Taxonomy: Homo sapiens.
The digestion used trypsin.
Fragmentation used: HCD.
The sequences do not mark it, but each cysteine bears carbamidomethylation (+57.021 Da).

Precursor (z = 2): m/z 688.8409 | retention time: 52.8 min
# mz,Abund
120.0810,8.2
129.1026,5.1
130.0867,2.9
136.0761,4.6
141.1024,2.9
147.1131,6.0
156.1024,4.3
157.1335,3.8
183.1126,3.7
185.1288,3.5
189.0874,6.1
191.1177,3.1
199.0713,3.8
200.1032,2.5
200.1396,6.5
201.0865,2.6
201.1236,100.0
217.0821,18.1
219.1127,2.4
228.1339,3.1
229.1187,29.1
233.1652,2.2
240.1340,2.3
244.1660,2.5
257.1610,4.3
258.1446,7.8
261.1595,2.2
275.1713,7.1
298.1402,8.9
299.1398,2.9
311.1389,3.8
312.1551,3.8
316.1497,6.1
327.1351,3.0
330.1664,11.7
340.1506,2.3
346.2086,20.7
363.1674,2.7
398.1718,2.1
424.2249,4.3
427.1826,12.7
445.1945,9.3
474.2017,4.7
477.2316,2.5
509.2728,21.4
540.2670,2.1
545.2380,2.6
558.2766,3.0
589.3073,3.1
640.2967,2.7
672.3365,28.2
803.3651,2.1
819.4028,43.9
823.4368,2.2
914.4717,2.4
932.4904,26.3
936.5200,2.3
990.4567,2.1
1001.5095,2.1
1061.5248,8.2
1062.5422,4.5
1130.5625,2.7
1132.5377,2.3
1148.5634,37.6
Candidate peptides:
  N[Deamidated]ISELFYYAQK [secure]
PTMs: deamidation on N1 | Formula: C65H93N13O20 | Matched intensity: 88% | Observed mass: 1375.667 Da | Order not shown by the fragments: N1-I2
Fragment ions:
imm F	120.0810
y1-H2O	129.1026
y1-NH3	130.0867
imm Y	136.0761
y1	147.1131
int(SE-CO)	189.0874
int(SE-H2O)	199.0713
int(AQ)	200.1032
a2	201.1236
int(SE)	217.0821
b2	229.1187
int(LF-CO)	233.1652
y2-H2O	257.1610
y2-NH3	258.1446
int(LF)	261.1595
y2	275.1713
b3-H2O	298.1402
int(YY-CO)	299.1398
int(FY)	311.1389
int(ISE-H2O)	312.1551
b3	316.1497
int(YY)	327.1351
int(ISE)	330.1664
y3	346.2086
int(YAQ)	363.1674
int(YYA)	398.1718
int(LFY)	424.2249
b4-H2O	427.1826
b4	445.1945
int(FYY)	474.2017
int(SELF)	477.2316
y4	509.2728
b5-H2O	540.2670
int(FYYA)	545.2380
b5	558.2766
y5	672.3365
y6	819.4028
y7	932.4904
y8	1061.5248
y9-H2O	1130.5625
y9	1148.5634